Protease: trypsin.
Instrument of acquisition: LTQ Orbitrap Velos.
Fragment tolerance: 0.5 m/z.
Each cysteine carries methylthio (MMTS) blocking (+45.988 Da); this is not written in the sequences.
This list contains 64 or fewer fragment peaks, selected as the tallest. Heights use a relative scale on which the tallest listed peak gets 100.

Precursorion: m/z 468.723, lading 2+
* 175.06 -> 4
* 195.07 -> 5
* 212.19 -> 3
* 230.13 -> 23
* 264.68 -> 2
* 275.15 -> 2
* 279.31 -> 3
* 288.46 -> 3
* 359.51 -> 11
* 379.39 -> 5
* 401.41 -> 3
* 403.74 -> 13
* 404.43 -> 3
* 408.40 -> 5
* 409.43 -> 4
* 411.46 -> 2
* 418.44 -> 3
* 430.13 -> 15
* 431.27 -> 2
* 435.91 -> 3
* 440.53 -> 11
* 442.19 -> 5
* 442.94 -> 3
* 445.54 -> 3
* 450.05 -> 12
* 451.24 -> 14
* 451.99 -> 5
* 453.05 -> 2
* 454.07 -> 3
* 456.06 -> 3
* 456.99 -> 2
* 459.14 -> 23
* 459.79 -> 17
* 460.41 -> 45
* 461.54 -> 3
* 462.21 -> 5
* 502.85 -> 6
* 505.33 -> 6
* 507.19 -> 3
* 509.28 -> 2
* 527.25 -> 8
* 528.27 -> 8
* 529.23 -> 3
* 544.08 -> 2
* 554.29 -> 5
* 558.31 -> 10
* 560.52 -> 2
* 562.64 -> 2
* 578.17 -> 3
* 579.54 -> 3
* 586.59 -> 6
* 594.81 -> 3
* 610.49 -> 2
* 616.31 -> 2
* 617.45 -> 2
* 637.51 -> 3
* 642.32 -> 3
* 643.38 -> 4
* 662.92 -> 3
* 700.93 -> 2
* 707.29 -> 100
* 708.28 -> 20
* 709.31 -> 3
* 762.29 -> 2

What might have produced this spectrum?
TQCQAALR (prob. 99%)

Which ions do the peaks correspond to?
- y6, 707.29
- b2, 230.13
- y6 M+1, 708.28
- parent-H2O^2+, 459.79
- y4, 430.13
- y3, 359.51
- y5, 558.31
- y1, 175.06
- b5, 578.17
- b2-H2O, 212.19
- b4, 507.19
- b7, 762.29
- y4 M+1, 431.27